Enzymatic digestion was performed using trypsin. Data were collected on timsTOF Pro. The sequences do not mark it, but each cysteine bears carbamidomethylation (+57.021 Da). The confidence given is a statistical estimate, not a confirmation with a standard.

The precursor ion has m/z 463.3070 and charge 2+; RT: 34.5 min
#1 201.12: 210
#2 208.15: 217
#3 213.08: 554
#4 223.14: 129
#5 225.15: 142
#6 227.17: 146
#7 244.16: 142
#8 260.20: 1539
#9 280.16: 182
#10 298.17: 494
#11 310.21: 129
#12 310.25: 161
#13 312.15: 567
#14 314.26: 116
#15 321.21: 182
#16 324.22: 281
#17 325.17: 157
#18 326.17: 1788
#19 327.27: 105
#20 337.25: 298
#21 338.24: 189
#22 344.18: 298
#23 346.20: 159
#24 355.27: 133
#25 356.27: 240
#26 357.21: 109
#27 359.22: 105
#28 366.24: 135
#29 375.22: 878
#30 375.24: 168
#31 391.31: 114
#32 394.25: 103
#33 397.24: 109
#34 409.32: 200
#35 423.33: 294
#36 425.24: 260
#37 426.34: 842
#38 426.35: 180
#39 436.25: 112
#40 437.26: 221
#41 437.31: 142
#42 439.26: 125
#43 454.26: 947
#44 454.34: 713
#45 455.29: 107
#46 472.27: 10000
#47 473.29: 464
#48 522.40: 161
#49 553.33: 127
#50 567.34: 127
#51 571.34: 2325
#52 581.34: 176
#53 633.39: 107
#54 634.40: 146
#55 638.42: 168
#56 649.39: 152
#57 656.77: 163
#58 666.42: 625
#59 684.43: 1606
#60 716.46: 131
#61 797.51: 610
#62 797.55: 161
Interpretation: KLLVPDLK
Confidence: possible
Alternative assignments: KILVPDLK - possible
Leucine and isoleucine cannot be told apart here.
Observed mass: 924.599 Da
Interpreted peaks (top candidate): 472.27 [y4]; 571.34 [y5]; 326.17 [PDL internal]; 684.43 [y6]; 260.20 [y2]; 454.26 [y4-H2O]; 375.22 [y3]; 426.34 [a4]; 454.34 [b4]; 666.42 [b6]; 797.51 [y7]; 312.15 [VPD internal]; 425.24 [LVPD internal]; 338.24 [b3-NH3]; 638.42 [a6]; 649.39 [b6-NH3]; 437.31 [b4-NH3]; 355.27 [b3]; 553.33 [y5-H2O]; 357.21 [y3-H2O]